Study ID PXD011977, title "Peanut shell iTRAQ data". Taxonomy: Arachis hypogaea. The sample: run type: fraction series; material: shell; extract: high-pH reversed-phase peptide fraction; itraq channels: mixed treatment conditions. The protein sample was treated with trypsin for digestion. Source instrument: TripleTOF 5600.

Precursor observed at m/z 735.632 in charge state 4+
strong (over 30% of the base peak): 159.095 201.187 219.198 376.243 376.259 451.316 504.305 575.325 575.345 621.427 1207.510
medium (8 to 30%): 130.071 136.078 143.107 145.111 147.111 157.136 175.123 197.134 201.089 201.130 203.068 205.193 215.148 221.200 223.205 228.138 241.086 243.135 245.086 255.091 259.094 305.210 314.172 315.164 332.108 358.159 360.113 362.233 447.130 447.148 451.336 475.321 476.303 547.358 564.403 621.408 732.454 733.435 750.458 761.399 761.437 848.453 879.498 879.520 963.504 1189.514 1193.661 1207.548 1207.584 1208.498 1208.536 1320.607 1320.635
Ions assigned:
mz,ion
451.316,y1+
564.403,y2+
621.427,y3+
750.458,y4+
879.498,y5+
1193.661,y8+
376.243,b1+
504.305,b2+
575.345,b3+
761.437,b4+
848.453,b5+
1207.548,b8+
1320.635,b9+
732.454,y4-H2O+
733.435,y4-NH3+
547.358,a3+
314.172,internal-LEA
315.164,internal-LNS
332.108,internal-SDE
358.159,internal-EDL
305.210,cleaved tag
Candidate: (+304.21)-AQAWSDEDLLEALNSLEEGLK(+304.21), confident
PTMs: an iTRAQ 8-plex tag on the N-terminus and an iTRAQ 8-plex tag on K21
Calculated mass: 2938.5385 Da
Share of listed intensity explained: 43%
Neutral mass: 2938.499 Da
Order taken from the database: D6-D8, L10-L13, N14-L16